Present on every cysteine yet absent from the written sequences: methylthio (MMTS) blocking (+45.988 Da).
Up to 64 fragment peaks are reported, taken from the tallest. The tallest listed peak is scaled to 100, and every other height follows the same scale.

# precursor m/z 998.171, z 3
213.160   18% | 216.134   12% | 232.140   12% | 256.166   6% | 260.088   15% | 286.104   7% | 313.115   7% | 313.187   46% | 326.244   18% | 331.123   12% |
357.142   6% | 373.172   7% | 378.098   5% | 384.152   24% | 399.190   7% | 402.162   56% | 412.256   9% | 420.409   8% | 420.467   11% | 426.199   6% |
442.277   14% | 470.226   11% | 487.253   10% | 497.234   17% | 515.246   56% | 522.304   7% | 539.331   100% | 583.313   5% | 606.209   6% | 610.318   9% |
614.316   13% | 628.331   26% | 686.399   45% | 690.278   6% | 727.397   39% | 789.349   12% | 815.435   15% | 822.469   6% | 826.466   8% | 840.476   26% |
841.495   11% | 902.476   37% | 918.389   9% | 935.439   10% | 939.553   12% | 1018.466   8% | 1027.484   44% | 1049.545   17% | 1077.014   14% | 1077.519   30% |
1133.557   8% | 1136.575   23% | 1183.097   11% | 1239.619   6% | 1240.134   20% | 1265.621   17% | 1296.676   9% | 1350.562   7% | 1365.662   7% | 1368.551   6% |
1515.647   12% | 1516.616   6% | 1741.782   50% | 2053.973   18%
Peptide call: SGDAAIIVLVPSKPMCVESFSEFPPLGR, very strong
Modifications: only the fixed ones
Formula: C134H214N32O39S3
Share of listed intensity explained: 83%
Order not shown by the fragments: S1-D3, P11-S12, P14-V17, P25-L26, G27-R28
Marked peaks: 232.14 [y2] | 442.28 [y4] | 539.33 [y5] | 686.40 [y6] | 815.44 [y7] | 902.48 [y8] | 1049.55 [y9] | 1136.58 [y10] | 1265.62 [y11] | 1741.78 [y15] | 935.44 [y16++] | 2053.97 [y18] | 1027.48 [y18++] | 1077.01 [y19++] | 1133.56 [y20++] | 1183.10 [y21++] | 1239.62 [y22++] | 260.09 [b3] | 331.12 [b4] | 402.16 [b5] | 515.25 [b6] | 628.33 [b7] | 727.40 [b8] | 840.48 [b9] | 939.55 [b10] | 522.30 [y5-NH3] | 1018.47 [y18-H2O++] | 313.12 [b4-H2O] | 384.15 [b5-H2O] | 497.23 [b6-H2O] | 610.32 [b7-H2O] | 822.47 [b9-H2O] | 487.25 [a6] | 213.16 [internal-IV] | 216.13 [internal-SK] | 256.17 [internal-AAI] | 313.19 [internal-PSK] | 326.24 [internal-IIV] | 378.10 [internal-PMC] | 412.26 [internal-VPSK] | 606.21 [internal-PMCVE] | 690.28 [internal-PSKPMC] | 1077.52 [y19++ isotope]

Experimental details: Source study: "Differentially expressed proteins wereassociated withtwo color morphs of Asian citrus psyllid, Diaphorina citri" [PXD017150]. Origin (species): Diaphorina citri. The study compares protein profiles of blue and non-blue (gray and yellow) color morphs of the Asian citrus psyllid, which differ in flight capacity and in how efficiently they transmit the Huanglongbing-associated bacterium. It also asks how infection with that bacterium changes the abundance of immunity-related proteins in each morph. Protease for the digest: trypsin. Recorded on Q Exactive.